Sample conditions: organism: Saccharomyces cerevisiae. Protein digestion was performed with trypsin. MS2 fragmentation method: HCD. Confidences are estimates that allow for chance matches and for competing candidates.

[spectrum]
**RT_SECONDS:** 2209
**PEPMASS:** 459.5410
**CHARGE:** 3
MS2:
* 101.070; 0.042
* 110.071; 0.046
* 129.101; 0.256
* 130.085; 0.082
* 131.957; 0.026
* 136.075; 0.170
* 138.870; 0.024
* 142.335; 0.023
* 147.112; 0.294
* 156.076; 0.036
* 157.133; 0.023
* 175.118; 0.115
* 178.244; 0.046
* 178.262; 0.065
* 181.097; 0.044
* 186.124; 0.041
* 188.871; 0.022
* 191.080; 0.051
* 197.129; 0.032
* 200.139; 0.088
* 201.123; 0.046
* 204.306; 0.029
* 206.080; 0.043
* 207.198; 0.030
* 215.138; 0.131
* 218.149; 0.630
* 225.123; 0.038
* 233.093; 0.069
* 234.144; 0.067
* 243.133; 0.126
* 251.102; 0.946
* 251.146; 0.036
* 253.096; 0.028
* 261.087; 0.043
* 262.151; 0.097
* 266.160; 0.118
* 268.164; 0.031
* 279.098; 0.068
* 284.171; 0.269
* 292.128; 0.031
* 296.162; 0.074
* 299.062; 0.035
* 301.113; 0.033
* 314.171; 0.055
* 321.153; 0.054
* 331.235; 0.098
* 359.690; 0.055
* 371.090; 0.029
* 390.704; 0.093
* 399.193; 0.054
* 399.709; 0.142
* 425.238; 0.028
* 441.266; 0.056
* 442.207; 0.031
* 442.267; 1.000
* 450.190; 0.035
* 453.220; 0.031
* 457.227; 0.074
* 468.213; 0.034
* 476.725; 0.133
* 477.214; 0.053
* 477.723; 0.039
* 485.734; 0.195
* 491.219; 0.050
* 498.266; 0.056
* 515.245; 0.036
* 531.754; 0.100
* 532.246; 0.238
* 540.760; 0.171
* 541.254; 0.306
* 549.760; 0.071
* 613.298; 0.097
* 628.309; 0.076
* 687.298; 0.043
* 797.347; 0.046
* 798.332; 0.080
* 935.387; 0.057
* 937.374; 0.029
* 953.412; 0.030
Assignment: DYQGDGKDVDHK
Assignment confidence: 0.99
Modified residues: none
Theoretical neutral mass: 1375.6004 Da
Share of listed intensity explained: 47%
Matched peaks: [(147.112, "y1"), (284.171, "y2"), (399.193, "y3"), (498.266, "y4"), (613.298, "y5"), (399.709, "y7^2"), (457.227, "y8^2"), (485.734, "y9^2"), (549.760, "y10^2"), (279.098, "b2"), (129.101, "y1-H2O"), (130.085, "y1-NH3"), (266.160, "y2-H2O"), (390.704, "y7-H2O^2"), (476.725, "y9-H2O^2"), (477.214, "y9-NH3^2"), (540.760, "y10-H2O^2"), (541.254, "y10-NH3^2"), (261.087, "b2-H2O"), (251.102, "a2"), (186.124, "internal GK"), (292.128, "internal YQ"), (301.113, "internal QGD"), (101.070, "imm. Q"), (110.071, "imm. H"), (136.075, "imm. Y")]